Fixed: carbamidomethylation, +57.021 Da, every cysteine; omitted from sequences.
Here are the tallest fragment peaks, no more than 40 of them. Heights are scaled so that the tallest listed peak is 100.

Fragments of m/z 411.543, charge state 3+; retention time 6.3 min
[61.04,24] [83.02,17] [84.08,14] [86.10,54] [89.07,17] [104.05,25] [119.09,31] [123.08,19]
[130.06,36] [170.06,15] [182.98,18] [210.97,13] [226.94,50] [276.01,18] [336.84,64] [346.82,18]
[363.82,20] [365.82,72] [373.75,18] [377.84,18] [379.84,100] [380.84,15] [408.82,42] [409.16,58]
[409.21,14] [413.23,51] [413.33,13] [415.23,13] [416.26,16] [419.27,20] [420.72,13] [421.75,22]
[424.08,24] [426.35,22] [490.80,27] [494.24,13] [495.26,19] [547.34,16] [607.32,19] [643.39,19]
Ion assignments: no ion series assigned
Potential peptides: no reliable match
Neutral mass: 1231.607 Da

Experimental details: Digestion of the proteins employed trypsin. Which fragmentation method? CID.